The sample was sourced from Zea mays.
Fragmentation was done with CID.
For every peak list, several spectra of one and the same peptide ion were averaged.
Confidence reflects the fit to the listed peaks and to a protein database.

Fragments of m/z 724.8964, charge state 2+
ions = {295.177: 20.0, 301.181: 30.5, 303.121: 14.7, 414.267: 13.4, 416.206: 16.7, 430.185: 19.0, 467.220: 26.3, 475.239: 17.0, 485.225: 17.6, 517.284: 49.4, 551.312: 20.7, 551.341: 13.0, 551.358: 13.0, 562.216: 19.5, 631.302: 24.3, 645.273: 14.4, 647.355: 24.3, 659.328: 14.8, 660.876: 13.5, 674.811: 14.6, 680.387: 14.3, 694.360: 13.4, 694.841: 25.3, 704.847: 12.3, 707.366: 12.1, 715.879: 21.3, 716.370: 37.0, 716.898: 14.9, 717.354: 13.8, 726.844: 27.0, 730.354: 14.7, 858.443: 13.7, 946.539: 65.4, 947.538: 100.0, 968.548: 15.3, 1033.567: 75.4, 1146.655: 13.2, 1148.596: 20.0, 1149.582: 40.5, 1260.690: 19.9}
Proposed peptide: TSNLSPVAQHLPGK (prob. 0.99)
Mods: none
Theoretical neutral mass: 1447.7783 Da
Bond coverage: 7 of 13
Order taken from the database: T1-S2, P6-Q9, P12-K14
Assignments: y(3) 301.181; b(3) 303.121; y(4) 414.267; b(4) 416.206; b(5)-18 485.225; y(10)^2 517.284; y(5) 551.312; p-18^2 715.879; p-17^2 716.370; y(9) 946.539; y(10) 1033.567; y(11) 1146.655; b(11) 1148.596; y(12) 1260.690